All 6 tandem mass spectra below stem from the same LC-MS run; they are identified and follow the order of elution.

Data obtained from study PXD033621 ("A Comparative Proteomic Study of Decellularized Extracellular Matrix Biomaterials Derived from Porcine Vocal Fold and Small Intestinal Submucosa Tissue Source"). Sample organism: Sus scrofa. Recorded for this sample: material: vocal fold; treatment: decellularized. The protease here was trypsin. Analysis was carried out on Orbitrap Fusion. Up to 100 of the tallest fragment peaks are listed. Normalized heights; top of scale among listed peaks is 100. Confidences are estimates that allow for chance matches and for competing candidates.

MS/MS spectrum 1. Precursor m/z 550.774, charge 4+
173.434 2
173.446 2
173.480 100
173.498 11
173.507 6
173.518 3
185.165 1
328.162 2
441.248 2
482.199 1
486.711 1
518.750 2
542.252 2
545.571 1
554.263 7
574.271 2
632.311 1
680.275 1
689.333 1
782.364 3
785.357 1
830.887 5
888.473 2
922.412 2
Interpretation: NAAALVPGENVEIHAEGESHR (prob. 0.90)
PTMs: none | Share of listed intensity explained: 15% | Backbone bonds with an ion: 8 of 20 | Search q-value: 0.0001 | Stretches of unproven order: N1-A4, G8-E9, V11-I13, A15-R21
Annotation:
y7: 785.357
y8: 922.412
y11 2+: 632.311
y12 2+: 689.333
y14 2+: 782.364
y15 2+: 830.887
y15 3+: 554.263
b4: 328.162
b5: 441.248

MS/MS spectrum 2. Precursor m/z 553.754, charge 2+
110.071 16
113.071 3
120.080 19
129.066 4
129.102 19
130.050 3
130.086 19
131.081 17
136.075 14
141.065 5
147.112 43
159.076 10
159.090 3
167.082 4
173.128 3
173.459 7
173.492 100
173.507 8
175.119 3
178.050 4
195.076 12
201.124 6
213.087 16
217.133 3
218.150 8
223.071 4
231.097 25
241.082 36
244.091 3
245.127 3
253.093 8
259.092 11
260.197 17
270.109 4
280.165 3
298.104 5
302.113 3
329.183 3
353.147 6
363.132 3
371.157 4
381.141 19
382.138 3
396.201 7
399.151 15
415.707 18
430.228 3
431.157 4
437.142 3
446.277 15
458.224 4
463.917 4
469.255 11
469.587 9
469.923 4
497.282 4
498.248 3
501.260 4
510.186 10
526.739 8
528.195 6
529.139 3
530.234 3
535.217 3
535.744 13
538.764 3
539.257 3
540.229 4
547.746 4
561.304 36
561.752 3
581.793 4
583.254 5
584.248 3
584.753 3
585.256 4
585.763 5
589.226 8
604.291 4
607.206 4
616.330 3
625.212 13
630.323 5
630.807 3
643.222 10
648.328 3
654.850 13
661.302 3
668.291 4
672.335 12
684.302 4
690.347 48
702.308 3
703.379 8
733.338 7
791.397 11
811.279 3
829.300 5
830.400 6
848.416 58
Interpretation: EEGTEDWIK (prob. 0.99)
PTMs: none | Share of listed intensity explained: 48% | Backbone bonds with an ion: 7 of 8 | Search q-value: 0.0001 | Stretches of unproven order: none
Annotation:
y1: 147.112
y2: 260.197
y3: 446.277
y4: 561.304
y5: 690.347
y6: 791.397
y6 2+: 396.201
y7: 848.416
b2: 259.092
y1-H2O: 129.102
y1-NH3: 130.086
y5-H2O: 672.335
y7-H2O: 830.400
y7-H2O 2+: 415.707
b2-H2O: 241.082
b3-H2O: 298.104
b4-H2O: 399.151
b5-H2O: 528.195
b6-H2O: 643.222
b7-H2O: 829.300
a2: 231.097
GT-CO internal: 131.081
GT-H2O internal: 141.065
GT internal: 159.076
DW internal: 302.113
EDW internal: 431.157
imm(W): 159.090

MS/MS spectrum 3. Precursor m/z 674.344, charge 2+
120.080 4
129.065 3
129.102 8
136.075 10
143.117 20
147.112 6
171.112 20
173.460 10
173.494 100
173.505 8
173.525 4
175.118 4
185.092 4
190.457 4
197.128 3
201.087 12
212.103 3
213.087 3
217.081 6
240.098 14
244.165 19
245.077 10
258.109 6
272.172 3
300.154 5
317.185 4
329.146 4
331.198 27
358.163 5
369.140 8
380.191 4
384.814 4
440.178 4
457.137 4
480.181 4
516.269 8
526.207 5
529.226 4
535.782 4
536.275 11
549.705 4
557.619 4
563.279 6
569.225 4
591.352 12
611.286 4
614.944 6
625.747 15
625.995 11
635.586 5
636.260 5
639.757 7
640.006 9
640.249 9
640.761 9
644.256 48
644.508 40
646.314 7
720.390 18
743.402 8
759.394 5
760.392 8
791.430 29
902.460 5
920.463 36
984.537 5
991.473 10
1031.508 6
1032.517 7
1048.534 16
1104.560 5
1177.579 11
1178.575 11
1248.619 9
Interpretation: VAEQEAEFLSPK (prob. 0.99)
PTMs: none | Share of listed intensity explained: 35% | Backbone bonds with an ion: 10 of 11 | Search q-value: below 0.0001 | Stretches of unproven order: F8-L9
Annotation:
y1: 147.112
y2: 244.165
y3: 331.198
y5: 591.352
y6: 720.390
y7: 791.430
y8: 920.463
y9: 1048.534
y10: 1177.579
y11: 1248.619
b2: 171.112
b3: 300.154
y1-H2O: 129.102
y8-H2O: 902.460
y9-NH3: 1031.508
a2: 143.117
AEQ internal: 329.146
imm(F): 120.080
y9-NH3 isotope: 1032.517
y10 isotope: 1178.575

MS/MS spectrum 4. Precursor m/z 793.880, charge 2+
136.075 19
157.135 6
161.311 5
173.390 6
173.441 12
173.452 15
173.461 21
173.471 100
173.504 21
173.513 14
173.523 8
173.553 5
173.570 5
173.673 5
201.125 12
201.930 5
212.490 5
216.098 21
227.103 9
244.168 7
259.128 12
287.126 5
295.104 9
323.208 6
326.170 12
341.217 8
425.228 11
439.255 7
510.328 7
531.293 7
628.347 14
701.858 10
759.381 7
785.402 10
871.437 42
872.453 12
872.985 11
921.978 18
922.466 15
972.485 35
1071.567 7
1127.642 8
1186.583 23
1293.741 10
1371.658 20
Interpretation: SQGQDVTPSVYFMK (prob. 0.90)
PTMs: none | Share of listed intensity explained: 26% | Backbone bonds with an ion: 4 of 13 | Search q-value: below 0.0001 | Stretches of unproven order: S1-Q2, G3-Q4, D5-V6, P8-K14
Annotation:
y7: 871.437
y8: 972.485
y10: 1186.583
y12: 1371.658
b2: 216.098
imm(Y): 136.075

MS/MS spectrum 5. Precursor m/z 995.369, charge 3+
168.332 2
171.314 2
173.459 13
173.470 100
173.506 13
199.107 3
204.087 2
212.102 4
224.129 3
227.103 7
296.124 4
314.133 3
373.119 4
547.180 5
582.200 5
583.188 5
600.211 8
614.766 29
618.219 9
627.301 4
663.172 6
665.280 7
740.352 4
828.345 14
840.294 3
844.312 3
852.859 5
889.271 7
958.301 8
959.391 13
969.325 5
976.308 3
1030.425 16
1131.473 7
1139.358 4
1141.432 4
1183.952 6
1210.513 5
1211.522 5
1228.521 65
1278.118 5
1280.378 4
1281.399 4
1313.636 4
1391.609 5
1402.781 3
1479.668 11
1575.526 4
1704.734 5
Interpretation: SSPNC(+58.01)APEC(+58.01)NC(+58.01)PESYPTAMYC(+58.01)DELK (prob. 0.90)
PTMs: carboxymethylation on C5, carboxymethylation on C9, carboxymethylation on C11 and carboxymethylation on C21 | Share of listed intensity explained: 53% | Backbone bonds with an ion: 11 of 24 | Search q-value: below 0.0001 | Stretches of unproven order: S1-C5, P7-E8, C9-C11, P12-S14, C21-K25
Annotation:
y5: 665.280
y6: 828.345
y7: 959.391
y8: 1030.425
y9: 1131.473
y10: 1228.521
y10 2+: 614.766
y11: 1391.609
y14: 1704.734
y14 2+: 852.859
y19 2+: 1183.952
b5: 547.180
b6: 618.219
b8: 844.312
b11: 1280.378
y10-H2O: 1210.513
b6-H2O: 600.211
b14-H2O: 1575.526
PT internal: 199.107
PN internal: 212.102
PE internal: 227.103
PES-H2O internal: 296.124
PES internal: 314.133
PNC(+58.01) internal: 373.119
PEC(+58.01)NC(+58.01) internal: 663.172
y10-H2O isotope: 1211.522

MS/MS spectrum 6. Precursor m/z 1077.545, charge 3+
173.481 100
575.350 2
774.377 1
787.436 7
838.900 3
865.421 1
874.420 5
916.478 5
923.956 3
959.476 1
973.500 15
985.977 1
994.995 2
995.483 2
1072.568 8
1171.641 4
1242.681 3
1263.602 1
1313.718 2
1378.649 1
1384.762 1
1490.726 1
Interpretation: ILTVEDHYYEGGLGEAVAAAVVGEPDVTVTR (prob. 0.90)
PTMs: none | Share of listed intensity explained: 39% | Backbone bonds with an ion: 14 of 30 | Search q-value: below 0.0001 | Stretches of unproven order: I1-E10, G11-L13, P25-D26, V27-R31
Annotation:
y5: 575.350
y7: 787.436
y8: 916.478
y9: 973.500
y10: 1072.568
y11: 1171.641
y12: 1242.681
y13: 1313.718
y14: 1384.762
b10: 1263.602
b13: 1490.726
b14 2+: 774.377
b15 2+: 838.900
b16 2+: 874.420
b17 2+: 923.956
b18 2+: 959.476
b19 2+: 994.995
b16-H2O 2+: 865.421
b19-H2O 2+: 985.977